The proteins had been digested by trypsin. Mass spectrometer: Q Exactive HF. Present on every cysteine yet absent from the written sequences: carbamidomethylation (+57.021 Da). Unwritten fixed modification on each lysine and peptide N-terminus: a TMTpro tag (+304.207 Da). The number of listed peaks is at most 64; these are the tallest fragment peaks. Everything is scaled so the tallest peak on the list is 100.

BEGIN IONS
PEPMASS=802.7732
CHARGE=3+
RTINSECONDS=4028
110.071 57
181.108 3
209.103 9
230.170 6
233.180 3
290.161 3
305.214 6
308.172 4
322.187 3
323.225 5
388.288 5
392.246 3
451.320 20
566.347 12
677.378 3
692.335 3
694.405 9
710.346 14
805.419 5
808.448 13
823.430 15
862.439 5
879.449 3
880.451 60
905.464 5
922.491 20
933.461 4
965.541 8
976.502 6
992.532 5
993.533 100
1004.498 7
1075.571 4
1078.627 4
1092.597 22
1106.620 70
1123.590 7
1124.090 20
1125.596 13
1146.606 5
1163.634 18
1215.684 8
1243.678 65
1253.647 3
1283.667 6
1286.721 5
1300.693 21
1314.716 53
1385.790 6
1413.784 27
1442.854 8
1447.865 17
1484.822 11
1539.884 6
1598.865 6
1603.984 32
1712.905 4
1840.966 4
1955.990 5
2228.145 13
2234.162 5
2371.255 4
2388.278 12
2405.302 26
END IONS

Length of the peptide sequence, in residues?
Its length is 17 residues.

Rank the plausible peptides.
SCGTIGLIHAVANNQDK
Probability: 99%

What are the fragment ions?
110.07 → immonium H
181.11 → internal HA-CO
209.10 → internal HA
305.21 → whole tag
308.17 → internal HAV
322.19 → internal IHA
392.25 → b(1)+
451.32 → y(1)+
566.35 → y(2)+
677.38 → y(3)-NH3+
692.34 → b(4)-H2O+
694.41 → y(3)+
710.35 → b(4)+
805.42 → b(5)-H2O+
808.45 → y(4)+
823.43 → b(5)+
862.44 → b(6)-H2O+
880.45 → b(6)+
905.46 → y(5)-NH3+
922.49 → y(5)+
965.54 → a(7)+
976.50 → y(6)-NH3+
993.53 → b(7)+
1075.57 → y(7)-NH3+
1078.63 → a(8)+
1092.60 → y(7)+
1106.62 → b(8)+
1146.61 → y(8)-NH3+
1163.63 → y(8)+
1215.68 → a(9)+
1243.68 → b(9)+
1283.67 → y(9)-NH3+
1286.72 → a(10)+
1300.69 → y(9)+
1314.72 → b(10)+
1385.79 → a(11)+
1413.78 → b(11)+
1484.82 → b(12)+
1598.87 → b(13)+
1712.91 → b(14)+
1840.97 → b(15)+
1955.99 → b(16)+

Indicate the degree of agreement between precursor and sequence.
The expected m/z is 802.7734, making the error -0.2 ppm.